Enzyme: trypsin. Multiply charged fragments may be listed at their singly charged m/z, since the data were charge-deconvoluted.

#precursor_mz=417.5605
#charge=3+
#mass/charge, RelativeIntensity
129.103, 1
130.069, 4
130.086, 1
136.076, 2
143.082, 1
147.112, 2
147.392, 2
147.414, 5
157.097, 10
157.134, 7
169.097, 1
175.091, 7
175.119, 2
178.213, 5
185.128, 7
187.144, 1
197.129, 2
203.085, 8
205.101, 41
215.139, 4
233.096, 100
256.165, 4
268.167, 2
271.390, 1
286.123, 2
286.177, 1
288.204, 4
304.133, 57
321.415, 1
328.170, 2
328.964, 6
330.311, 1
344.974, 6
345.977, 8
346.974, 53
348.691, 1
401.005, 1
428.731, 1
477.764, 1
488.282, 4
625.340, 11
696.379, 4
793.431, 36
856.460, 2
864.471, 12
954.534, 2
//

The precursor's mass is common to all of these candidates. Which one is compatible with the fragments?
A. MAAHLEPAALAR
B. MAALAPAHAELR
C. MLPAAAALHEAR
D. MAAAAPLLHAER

(B)
b and y ion matches: 2 for A, 9 for B, 4 for C and 3 for D.

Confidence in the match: confident
Fragment annotation: 793.431 y7 | 864.471 y8 | 625.340 y5 | 203.085 b2 | 175.091 a2 | 256.165 internal AAL | 488.282 y4 | 696.379 y6 | 288.204 y2 | 175.119 y1 | 348.691 y6^2